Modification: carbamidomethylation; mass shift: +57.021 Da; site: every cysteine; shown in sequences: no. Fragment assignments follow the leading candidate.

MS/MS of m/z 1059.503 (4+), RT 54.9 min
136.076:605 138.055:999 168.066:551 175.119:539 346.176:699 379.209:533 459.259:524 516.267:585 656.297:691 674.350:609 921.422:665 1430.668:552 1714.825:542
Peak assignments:
175.12  y1 +R
379.21  y3 +GF
516.27  y4 +H
921.42  y7 +FEE
346.18  b3 +TPF
459.26  b4 +I
674.35  b6 +TN
136.08  imm Y
First choice: TPFITNPGYDNGNGIQLPGTSGQQPSVGQQM(+15.99)IFEEHGFR, probability 0.55; or other, probability 0.45

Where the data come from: The sample was obtained from Equus caballus. Experimental condition: material: synovial fluid; health: osteoarthritis; extract: ProteoMiner low-abundance protein enrichment, on-bead tryptic digest. The proteins were cleaved with trypsin. Data were collected on Q Exactive.